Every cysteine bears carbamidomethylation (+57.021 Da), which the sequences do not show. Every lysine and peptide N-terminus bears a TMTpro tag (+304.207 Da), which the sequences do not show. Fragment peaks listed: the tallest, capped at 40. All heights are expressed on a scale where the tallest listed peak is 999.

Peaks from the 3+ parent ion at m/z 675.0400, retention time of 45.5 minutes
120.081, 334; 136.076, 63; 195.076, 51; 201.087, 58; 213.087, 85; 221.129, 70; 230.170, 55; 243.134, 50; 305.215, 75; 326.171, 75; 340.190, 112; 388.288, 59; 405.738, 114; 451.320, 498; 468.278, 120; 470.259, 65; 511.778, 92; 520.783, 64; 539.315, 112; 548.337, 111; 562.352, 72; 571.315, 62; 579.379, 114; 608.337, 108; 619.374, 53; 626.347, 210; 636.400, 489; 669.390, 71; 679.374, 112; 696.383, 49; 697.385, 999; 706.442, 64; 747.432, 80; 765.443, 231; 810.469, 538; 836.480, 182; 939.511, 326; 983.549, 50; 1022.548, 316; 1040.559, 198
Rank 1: YASALETFAEGQK
Chance of being right: 0.99
Mods: only the fixed ones
Chemical formula: C79[13C]14H145N17[15N]4O28
Monoisotopic mass: 2022.0919 Da
Mass error: +3.1 ppm
Bonds covered: 12 of 12
Protein: Protein SGT1 homolog (Sugt1, Q9CX34)
Species: Mus musculus
Measured neutral mass: 2022.098 Da
Residues the ladder does not order: none
Fragment matches: 451.32 = y1 | 579.38 = y2 | 636.40 = y3 | 765.44 = y4 | 836.48 = y5 | 983.55 = y6 | 468.28 = b1 | 539.32 = b2 | 626.35 = b3 | 697.39 = b4 | 810.47 = b5 | 939.51 = b6 | 1040.56 = b7 | 562.35 = y2-NH3 | 619.37 = y3-NH3 | 747.43 = y4-H2O | 608.34 = b3-H2O | 679.37 = b4-H2O | 1022.55 = b7-H2O | 669.39 = a4 | 201.09 = internal AE | 243.13 = internal LE | 120.08 = immonium F | 136.08 = immonium Y | 305.22 = intact tag

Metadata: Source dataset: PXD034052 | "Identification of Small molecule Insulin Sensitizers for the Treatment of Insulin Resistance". The sample analysed here came from Mus musculus. Sample conditions: multiplex: pooled TMTpro-16plex channels of mixed experimental conditions. Digestion: trypsin. Instrument = Orbitrap Eclipse; fragmentation = HCD.